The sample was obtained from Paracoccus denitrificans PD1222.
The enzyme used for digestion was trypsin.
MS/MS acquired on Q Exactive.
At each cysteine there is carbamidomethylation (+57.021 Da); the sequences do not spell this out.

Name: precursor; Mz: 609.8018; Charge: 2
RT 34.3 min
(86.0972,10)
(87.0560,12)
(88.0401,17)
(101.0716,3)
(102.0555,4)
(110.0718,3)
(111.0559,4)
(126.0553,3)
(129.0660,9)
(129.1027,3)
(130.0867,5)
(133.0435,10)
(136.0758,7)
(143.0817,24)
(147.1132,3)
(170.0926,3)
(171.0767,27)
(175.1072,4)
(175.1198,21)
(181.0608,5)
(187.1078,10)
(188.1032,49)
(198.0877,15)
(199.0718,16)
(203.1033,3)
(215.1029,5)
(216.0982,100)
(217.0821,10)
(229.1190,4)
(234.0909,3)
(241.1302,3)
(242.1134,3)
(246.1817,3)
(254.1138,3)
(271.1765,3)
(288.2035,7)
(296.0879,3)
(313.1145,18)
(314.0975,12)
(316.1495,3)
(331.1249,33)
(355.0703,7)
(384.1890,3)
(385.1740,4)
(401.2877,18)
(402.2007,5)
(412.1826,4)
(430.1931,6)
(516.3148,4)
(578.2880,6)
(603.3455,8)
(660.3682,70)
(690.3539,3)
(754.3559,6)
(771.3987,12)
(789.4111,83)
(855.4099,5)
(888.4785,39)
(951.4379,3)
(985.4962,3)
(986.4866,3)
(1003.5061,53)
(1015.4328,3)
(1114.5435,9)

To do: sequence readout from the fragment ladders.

Precursor: m/z 609.8018; charge: 2+; neutral mass: 1217.589 Da.

Stepping through the y ions from the C-terminus, beginning from water plus a proton (19.018):
y1 175.1198: +156.1020 = R
y2 288.2035: +113.0837 = L/I
y3 401.2877: +113.0842 = L/I
y4 516.3148: +115.0271 = D
y5 603.3455: +87.0307 = S
y6 660.3682: +57.0227 = G
y7 789.4111: +129.0429 = E
y8 888.4785: +99.0674 = V
y9 1003.5061: +115.0276 = D
Gap between the last y ion and the whole peptide (MH+): 215.09 = a gap (could be N + T, or Q + S, in either order)

b ions in order from the N-terminus, measured from a proton (1.007):
b2 216.0982: +215.0909 = a gap (could be N + T, or Q + S, in either order)
b3 331.1249: +115.0267 = D
b4 430.1931: +99.0682 = V

Combined: <215.0909>DVEGSDLLR. These steps give only the mass of each gap. L stands for leucine or isoleucine, which have the same mass.

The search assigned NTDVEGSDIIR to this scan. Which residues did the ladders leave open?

NT accounts for the 215.0909 gap (calc. 215.091).
Peptide mass: 1217.589 Da (calculated).

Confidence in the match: 90%
Other contenders: NTDVEGSDILR	10%
Interpreted peaks, assuming the first:
* 86.0972 = Imm-L/I
* 87.0560 = a1
* 88.0401 = Imm-D
* 102.0555 = Imm-E
* 175.1198 = y1
* 187.1078 = int. DV-CO
* 188.1032 = a2
* 198.0877 = b2-H2O
* 199.0718 = b2-NH3
* 215.1029 = int. DV
* 216.0982 = b2
* 217.0821 = int. TD
* 229.1190 = int. VE
* 271.1765 = y2-NH3
* 288.2035 = y2
* 313.1145 = b3-H2O
* 314.0975 = b3-NH3
* 316.1495 = int. TDV
* 331.1249 = b3
* 401.2877 = y3
* 402.2007 = a4
* 412.1826 = b4-H2O
* 430.1931 = b4
* 516.3148 = y4
* 603.3455 = y5
* 660.3682 = y6
* 771.3987 = y7-H2O
* 789.4111 = y7
* 888.4785 = y8
* 985.4962 = y9-H2O
* 986.4866 = y9-NH3
* 1003.5061 = y9